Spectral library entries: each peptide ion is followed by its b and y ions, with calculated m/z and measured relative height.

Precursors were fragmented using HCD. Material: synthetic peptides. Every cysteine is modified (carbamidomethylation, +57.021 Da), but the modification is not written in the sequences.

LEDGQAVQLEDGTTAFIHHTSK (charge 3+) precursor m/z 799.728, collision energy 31
147.113 0.432 "y1"
234.145 0.239 "y2"
243.134 1.000 "b2"
335.193 0.352 "y3"
358.161 0.375 "b3"
415.182 0.102 "b4"
472.251 0.534 "y4"
543.241 0.148 "b5"
600.312 0.102 "y11²⁺"
609.310 0.886 "y5"
614.278 0.136 "b6"
657.826 0.125 "y12²⁺"
713.346 0.318 "b7"
722.394 0.386 "y6"
778.889 0.330 "y14²⁺"
841.405 0.091 "b8"
842.918 0.261 "y15²⁺"
869.463 0.545 "y7"
892.452 0.352 "y16²⁺"
927.971 0.386 "y17²⁺"
940.500 0.375 "y8"
1020.511 0.170 "y19²⁺"
1041.548 0.511 "y9"
1078.024 0.295 "y20²⁺"
1142.595 0.216 "y10"
1199.617 0.443 "y11"
1314.644 0.500 "y12"
1443.686 0.432 "y13"
1556.770 0.295 "y14"
1684.829 0.125 "y15"

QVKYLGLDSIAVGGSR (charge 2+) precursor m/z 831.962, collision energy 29
175.119 0.160 "y1"
228.134 0.150 "b2"
356.229 0.080 "b3"
376.194 0.260 "y4"
475.262 0.120 "y5"
519.293 0.180 "b4"
546.299 0.170 "y6"
632.377 0.120 "b5"
718.399 0.570 "y14²⁺"
746.416 0.320 "y8"
861.442 0.310 "y9"
974.527 0.200 "y10"
1031.548 1.000 "y11"
1144.632 0.620 "y12"
1307.695 0.700 "y13"
1435.790 0.210 "y14"

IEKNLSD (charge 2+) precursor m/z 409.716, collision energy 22
134.045 0.290 "y1"
221.077 0.150 "y2"
243.134 0.480 "b2"
343.198 0.280 "b6²⁺"
485.272 0.070 "b4"
576.299 0.910 "y5"
598.356 0.140 "b5"
685.388 0.250 "b6"
705.341 1.000 "y6"

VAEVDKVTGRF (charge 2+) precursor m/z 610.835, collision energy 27
166.086 0.120 "y1"
171.113 0.440 "b2"
300.155 0.720 "b3"
322.187 0.020 "y2"
354.214 0.080 "y6²⁺"
379.209 0.130 "y3"
399.224 0.110 "b4"
411.727 0.080 "y7²⁺"
461.261 0.310 "y8²⁺"
480.257 0.470 "y4"
514.251 0.150 "b5"
525.783 0.760 "y9²⁺"
528.296 0.210 "b10²⁺"
561.301 1.000 "y10²⁺"
579.325 0.610 "y5"
642.346 0.080 "b6"
707.420 0.510 "y6"
741.414 0.150 "b7"
822.447 0.910 "y7"
842.462 0.040 "b8"
921.515 0.430 "y8"
1050.558 0.340 "y9"
1121.595 0.090 "y10"

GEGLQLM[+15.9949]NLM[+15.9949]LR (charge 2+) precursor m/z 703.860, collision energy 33
175.119 0.250 "y1"
187.071 0.370 "b2"
244.093 1.000 "b3"
288.203 0.240 "y2"
357.177 0.260 "b4"
405.204 0.040 "y6²⁺"
435.238 0.340 "y3"
461.746 0.040 "y7²⁺"
525.775 0.080 "y8²⁺"
548.323 0.200 "y4"
582.317 0.030 "y9²⁺"
610.828 0.030 "y10²⁺"
662.365 0.450 "y5"
809.401 0.590 "y6"
922.485 0.730 "y7"
972.482 0.020 "b9"
1050.543 0.390 "y8"
1163.628 0.010 "y9"
1220.649 0.040 "y10"

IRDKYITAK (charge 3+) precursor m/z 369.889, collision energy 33
147.113 0.990 "y1"
218.150 0.720 "y2"
270.192 0.160 "b2"
319.198 0.930 "y3"
338.692 0.410 "b5²⁺"
385.219 0.390 "b3"
432.282 0.480 "y4"
513.314 1.000 "b4"
595.345 0.110 "y5"
676.378 0.380 "b5"
789.462 0.070 "b6"

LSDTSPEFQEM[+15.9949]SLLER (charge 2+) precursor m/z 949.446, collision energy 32
175.119 0.791 "y1"
201.123 0.239 "b2"
304.162 0.164 "y2"
316.150 0.134 "b3"
417.198 0.104 "b4"
417.246 0.269 "y3"
530.330 0.075 "y4"
584.787 0.090 "y9²⁺"
617.362 0.179 "y5"
697.835 0.627 "y11²⁺"
730.325 0.284 "b7"
741.351 0.075 "y12²⁺"
764.397 0.224 "y6"
893.440 0.313 "y7"
1021.498 0.328 "y8"
1134.495 0.478 "b10"
1168.567 0.507 "y9"
1297.609 0.164 "y10"
1394.662 1.000 "y11"
1481.694 0.179 "y12"

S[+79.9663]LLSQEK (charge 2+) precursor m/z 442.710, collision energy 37
147.113 0.190 "y1"
276.155 0.370 "y2"
281.090 0.030 "b2"
302.669 0.020 "y5²⁺"
404.214 0.110 "y3"
491.246 1.000 "y4"
604.330 0.680 "y5"
717.414 0.060 "y6"

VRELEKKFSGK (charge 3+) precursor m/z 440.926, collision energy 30
147.113 0.190 "y1"
204.134 0.190 "y2"
283.668 0.130 "y5²⁺"
291.166 0.170 "y3"
347.716 0.480 "y6²⁺"
385.219 0.170 "b3"
438.235 0.760 "y4"
442.272 0.370 "b7²⁺"
498.303 0.250 "b4"
515.806 0.230 "b8²⁺"
533.301 0.080 "y9²⁺"
559.322 0.090 "b9²⁺"
566.330 0.510 "y5"
587.833 0.440 "b10²⁺"
627.346 1.000 "b5"
755.441 0.430 "b6"

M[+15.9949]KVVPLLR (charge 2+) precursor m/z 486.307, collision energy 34
175.119 0.270 "y1"
249.674 0.020 "y4²⁺"
276.138 0.350 "b2"
288.203 0.030 "y2"
375.206 0.370 "b3"
401.287 0.020 "y3"
412.789 0.050 "y7²⁺"
474.274 0.090 "b4"
498.340 0.920 "y4"
597.408 0.900 "y5"
684.411 0.010 "b6"
696.477 1.000 "y6"
824.572 0.100 "y7"

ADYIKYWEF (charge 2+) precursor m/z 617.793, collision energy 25
166.086 1.000 "y1"
187.071 0.240 "b2"
295.129 0.070 "y2"
350.135 0.380 "b3"
463.219 0.140 "b4"
524.761 0.120 "y7²⁺"
535.253 0.100 "b8²⁺"
591.314 0.050 "b5"
754.377 0.250 "b6"
772.366 0.540 "y5"
885.451 0.380 "y6"
940.456 0.390 "b7"
1048.514 0.340 "y7"
1069.499 0.600 "b8"
1163.541 0.080 "y8"

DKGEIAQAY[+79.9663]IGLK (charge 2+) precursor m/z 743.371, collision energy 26
147.113 0.210 "y1"
244.129 0.270 "b2"
260.197 0.070 "y2"
301.151 0.060 "b3"
317.218 0.210 "y3"
430.193 0.310 "b4"
430.302 0.150 "y4"
543.277 0.430 "b5"
613.776 0.020 "b11²⁺"
614.314 0.230 "b6"
673.332 0.190 "y5"
685.858 0.420 "y12²⁺"
742.373 0.130 "b7"
744.369 0.430 "y6"
813.410 0.090 "b8"
872.428 0.200 "y7"
943.465 1.000 "y8"
1056.549 0.450 "y9"
1169.524 0.110 "b10"
1185.592 0.090 "y10"
1226.545 0.160 "b11"
1242.613 0.740 "y11"
1339.629 0.160 "b12"

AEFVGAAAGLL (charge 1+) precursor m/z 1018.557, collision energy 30
201.087 0.380 "b2"
245.186 0.070 "y2"
302.207 0.090 "y3"
348.155 1.000 "b3"
373.245 0.060 "y4"
444.282 0.070 "y5"
447.224 0.210 "b4"
504.245 0.320 "b5"
575.282 0.750 "b6"
646.320 0.650 "b7"
671.409 0.040 "y8"
717.357 0.270 "b8"
774.378 0.410 "b9"
887.462 0.060 "b10"

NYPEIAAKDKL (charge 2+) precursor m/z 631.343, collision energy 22
278.114 0.333 "b2"
492.790 1.000 "y9²⁺"
574.322 0.083 "y10²⁺"
984.572 0.750 "y9"